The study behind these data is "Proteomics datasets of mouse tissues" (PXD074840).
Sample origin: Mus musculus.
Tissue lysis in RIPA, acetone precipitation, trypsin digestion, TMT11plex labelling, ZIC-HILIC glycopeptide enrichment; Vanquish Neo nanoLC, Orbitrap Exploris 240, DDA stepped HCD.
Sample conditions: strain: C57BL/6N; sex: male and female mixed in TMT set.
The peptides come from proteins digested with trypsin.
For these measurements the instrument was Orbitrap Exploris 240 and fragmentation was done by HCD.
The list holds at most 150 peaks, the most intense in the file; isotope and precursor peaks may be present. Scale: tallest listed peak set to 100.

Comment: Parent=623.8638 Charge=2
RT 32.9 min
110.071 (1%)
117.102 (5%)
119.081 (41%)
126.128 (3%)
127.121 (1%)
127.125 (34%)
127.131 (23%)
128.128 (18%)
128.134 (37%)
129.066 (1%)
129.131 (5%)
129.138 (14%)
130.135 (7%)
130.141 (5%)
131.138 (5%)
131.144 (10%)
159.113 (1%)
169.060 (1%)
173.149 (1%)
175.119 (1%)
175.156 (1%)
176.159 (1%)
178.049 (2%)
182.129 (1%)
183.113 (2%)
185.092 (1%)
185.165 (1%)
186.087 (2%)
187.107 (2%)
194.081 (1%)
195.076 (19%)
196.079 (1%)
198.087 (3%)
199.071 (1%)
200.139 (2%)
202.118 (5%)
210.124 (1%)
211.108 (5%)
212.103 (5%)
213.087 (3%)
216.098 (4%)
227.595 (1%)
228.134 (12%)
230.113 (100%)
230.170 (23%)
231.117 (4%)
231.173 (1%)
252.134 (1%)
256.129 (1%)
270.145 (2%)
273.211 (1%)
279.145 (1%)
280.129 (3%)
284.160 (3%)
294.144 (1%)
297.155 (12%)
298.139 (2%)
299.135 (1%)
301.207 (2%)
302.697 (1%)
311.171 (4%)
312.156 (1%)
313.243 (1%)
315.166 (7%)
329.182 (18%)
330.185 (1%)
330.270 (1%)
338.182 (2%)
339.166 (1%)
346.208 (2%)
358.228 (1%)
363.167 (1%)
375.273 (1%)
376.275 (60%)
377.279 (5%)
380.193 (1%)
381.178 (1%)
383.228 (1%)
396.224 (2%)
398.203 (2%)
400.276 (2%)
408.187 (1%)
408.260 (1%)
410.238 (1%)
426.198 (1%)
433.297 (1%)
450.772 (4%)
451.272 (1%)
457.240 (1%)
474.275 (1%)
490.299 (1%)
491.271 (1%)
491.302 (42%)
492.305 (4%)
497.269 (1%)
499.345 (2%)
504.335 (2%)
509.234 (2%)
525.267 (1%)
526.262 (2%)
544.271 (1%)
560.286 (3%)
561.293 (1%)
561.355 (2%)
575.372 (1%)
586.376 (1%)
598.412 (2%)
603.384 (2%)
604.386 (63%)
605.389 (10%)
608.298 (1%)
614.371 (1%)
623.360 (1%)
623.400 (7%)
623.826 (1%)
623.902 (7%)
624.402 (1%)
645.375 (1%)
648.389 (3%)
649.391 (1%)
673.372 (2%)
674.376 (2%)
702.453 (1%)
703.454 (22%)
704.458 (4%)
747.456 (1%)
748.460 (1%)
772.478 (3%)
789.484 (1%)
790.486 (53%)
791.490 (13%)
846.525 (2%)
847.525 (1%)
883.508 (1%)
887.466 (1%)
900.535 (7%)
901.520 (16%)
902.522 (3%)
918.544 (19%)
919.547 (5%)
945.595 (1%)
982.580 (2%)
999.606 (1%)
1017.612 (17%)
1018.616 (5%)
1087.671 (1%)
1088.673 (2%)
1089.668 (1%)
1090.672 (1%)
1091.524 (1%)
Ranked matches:
* TQVQSVIDK[+229.1629] [99%]
Explained intensity: 79%
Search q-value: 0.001
From protein: Apolipoprotein A-I (Apoa1, Q00623)
Protein positions: 248-256
Species: Mus musculus
Residues whose order the peaks leave open: T1-Q2
Interpreted peaks: 376.28 is y1, 491.30 is y2, 604.39 is y3, 703.45 is y4, 790.49 is y5, 918.54 is y6, 1017.61 is y7, 230.11 is b2, 329.18 is b3, 457.24 is b4, 544.27 is b5, 474.28 is y2-NH3, 586.38 is y3-H2O, 772.48 is y5-H2O, 900.54 is y6-H2O, 901.52 is y6-NH3, 450.77 is y6-H2O++, 999.61 is y7-H2O, 212.10 is b2-H2O, 213.09 is b2-NH3, 311.17 is b3-H2O, 312.16 is b3-NH3, 526.26 is b5-H2O, 202.12 is a2, 159.11 is internal SV-CO, 187.11 is internal SV, 198.09 is internal QS-H2O, 200.14 is internal QV-CO, 216.10 is internal QS, 228.13 is internal QV, 297.16 is internal VQS-H2O, 315.17 is internal VQS, 230.17 is cleaved tag, 126.13 is reporter ion, 127.12 is reporter ion, 127.13 is reporter ion, 127.13 is reporter ion, 128.13 is reporter ion, 128.13 is reporter ion, 129.13 is reporter ion, 129.14 is reporter ion, 130.14 is reporter ion, 130.14 is reporter ion, 131.14 is reporter ion, 131.14 is reporter ion, 231.12 is b2 13C, 231.17 is cleaved tag 13C, 330.19 is b3 13C, 377.28 is y1 13C, 451.27 is y6-H2O++ 13C, 492.31 is y2 13C, 605.39 is y3 13C, 704.46 is y4 13C, 791.49 is y5 13C, 902.52 is y6-NH3 13C, 919.55 is y6 13C, 1018.62 is y7 13C